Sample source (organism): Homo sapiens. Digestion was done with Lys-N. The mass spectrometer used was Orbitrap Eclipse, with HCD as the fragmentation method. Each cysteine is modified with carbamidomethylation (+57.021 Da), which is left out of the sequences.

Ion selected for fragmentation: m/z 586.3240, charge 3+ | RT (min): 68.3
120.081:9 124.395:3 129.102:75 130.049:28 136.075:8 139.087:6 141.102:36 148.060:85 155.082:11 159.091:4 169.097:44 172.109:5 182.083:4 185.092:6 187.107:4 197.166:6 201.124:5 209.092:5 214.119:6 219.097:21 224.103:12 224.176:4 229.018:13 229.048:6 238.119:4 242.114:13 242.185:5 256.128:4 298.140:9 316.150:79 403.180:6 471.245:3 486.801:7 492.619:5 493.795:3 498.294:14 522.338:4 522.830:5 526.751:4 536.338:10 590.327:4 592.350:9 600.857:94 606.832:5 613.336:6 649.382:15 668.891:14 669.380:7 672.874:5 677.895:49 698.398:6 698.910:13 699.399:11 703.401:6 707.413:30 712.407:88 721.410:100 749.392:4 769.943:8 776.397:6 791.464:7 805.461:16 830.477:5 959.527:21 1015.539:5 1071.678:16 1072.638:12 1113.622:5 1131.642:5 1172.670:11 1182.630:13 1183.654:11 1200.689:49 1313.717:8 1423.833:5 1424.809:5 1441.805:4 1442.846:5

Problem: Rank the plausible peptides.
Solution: KLGQYIRLVEPGSPAE
Probability: 0.99

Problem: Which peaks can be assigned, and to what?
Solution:
* 130.049 = y1-H2O
* 136.075 = Y immonium
* 141.102 = b3-H2O^2
* 148.060 = y1
* 155.082 = internal-PG
* 169.097 = internal-PA
* 185.092 = internal-SP
* 219.097 = y2
* 224.103 = internal-PGS-H2O
* 224.176 = b2-H2O
* 238.119 = internal-SPA-H2O
* 242.114 = internal-PGS
* 242.185 = b2
* 256.128 = internal-SPA
* 298.140 = y3-H2O
* 316.150 = y3
* 403.180 = y4
* 486.801 = b8^2
* 536.338 = b9^2
* 590.327 = b5
* 592.350 = b10-NH3^2
* 600.857 = b10^2
* 649.382 = b11^2
* 668.891 = b12-H2O^2
* 669.380 = b12-NH3^2
* 677.895 = b12^2
* 703.401 = b6
* 712.407 = b13-H2O^2
* 721.410 = b13^2
* 749.392 = y14-H2O^2
* 769.943 = b14^2
* 805.461 = b15^2
* 1071.678 = b9
* 1200.689 = b10
* 1441.805 = b13

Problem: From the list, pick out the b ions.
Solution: b2, b5, b6, b8, b9, b10, b11, b12, b13, b14 and b15.

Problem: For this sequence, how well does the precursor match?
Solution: m/z (calc) = 586.3246; error = -1.0 ppm.

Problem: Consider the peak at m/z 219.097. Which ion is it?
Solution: Peak m/z 219.097 -> y2: the last 2 residues (AE), charge 1+.